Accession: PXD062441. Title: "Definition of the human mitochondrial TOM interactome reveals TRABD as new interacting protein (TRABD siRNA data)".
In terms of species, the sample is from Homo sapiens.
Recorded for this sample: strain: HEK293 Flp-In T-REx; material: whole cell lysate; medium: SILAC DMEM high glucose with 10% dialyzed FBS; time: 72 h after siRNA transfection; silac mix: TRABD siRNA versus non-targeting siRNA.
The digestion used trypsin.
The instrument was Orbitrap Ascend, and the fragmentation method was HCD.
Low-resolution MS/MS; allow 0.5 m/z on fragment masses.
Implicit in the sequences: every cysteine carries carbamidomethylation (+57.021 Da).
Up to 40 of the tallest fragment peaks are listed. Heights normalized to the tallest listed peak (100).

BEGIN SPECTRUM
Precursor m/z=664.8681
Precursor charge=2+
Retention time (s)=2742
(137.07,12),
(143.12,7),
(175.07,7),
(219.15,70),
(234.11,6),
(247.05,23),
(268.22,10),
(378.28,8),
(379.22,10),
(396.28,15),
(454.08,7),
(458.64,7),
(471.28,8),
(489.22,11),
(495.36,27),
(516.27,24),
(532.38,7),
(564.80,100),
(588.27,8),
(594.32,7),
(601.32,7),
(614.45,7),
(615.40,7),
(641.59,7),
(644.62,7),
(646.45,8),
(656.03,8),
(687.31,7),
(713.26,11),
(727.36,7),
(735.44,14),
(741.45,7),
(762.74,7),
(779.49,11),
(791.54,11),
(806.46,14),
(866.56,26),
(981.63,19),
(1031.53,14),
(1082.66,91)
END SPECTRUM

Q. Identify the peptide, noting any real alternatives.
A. FVTDSNAVVQLK[+8.0142] (99%)

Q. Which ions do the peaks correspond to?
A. 137.07 y1-H2O, 219.15 a2, 247.05 b2, 268.22 y2, 378.28 y3-H2O, 379.22 y3-NH3, 396.28 y3, 495.36 y4, 532.38 b5-H2O, 594.32 y5, 656.03 prec-H2O^2, 735.44 b7, 779.49 y7, 806.46 a8, 866.56 y8, 981.63 y9, 1082.66 y10